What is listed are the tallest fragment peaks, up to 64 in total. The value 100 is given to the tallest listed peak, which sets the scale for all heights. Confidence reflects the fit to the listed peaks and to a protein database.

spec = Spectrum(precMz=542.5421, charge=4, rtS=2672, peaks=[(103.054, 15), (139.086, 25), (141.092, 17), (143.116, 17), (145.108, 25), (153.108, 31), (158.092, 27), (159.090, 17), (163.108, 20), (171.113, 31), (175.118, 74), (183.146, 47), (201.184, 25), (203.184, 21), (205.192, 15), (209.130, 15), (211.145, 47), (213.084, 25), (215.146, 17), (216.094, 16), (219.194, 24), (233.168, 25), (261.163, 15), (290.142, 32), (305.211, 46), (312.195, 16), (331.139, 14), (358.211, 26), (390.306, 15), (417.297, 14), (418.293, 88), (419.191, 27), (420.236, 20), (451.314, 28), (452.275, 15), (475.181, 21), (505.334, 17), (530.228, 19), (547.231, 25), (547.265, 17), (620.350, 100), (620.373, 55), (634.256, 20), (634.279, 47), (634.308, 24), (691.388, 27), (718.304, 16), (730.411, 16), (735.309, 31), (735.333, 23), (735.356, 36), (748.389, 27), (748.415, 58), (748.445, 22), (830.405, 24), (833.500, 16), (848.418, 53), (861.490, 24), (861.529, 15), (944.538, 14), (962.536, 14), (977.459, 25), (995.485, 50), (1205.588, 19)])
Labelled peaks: 175.118 y1 +R, 290.142 y2 +D, 419.191 y3 +E, 634.279 y5 +SQ, 735.333 y6 +T, 848.418 y7 +L, 995.485 y8 +F, 418.293 b1 +[iTRAQ8plex]-L, 505.334 b2 +S, 620.350 b3 +D, 691.388 b4 +A, 748.415 b5 +G, 861.490 b6 +I, 962.536 b7 +T, 158.092 y1-NH3, 530.228 y4-NH3, 718.304 y6-NH3, 830.405 y7-H2O, 977.459 y8-H2O, 730.411 b5-H2O, 944.538 b7-H2O, 390.306 a1, 833.500 a6, 143.116 int. GI-CO, 171.113 int. GI, 211.145 int. PL, 358.211 int. PLF, 305.211 whole tag
Ranked matches: {"[iTRAQ8plex]-LSDAGITPLFLTSQEDR": "very strong, 99%"}
Precursor error: -3.8 ppm
Intensity explained: 54%
Bond coverage: 14 of 16
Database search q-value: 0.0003
From protein: Collagen type VI alpha 3 chain (COL6A3, A0ABI7X184)
Order not fixed by the main ion series: P8-L9, S13-Q14

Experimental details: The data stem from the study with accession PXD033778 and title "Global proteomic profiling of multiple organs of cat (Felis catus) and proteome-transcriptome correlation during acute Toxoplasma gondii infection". Biological source: Felis catus. Sample details: time: 7 days post-infection. The protease here was trypsin. Data acquired on TripleTOF 5600.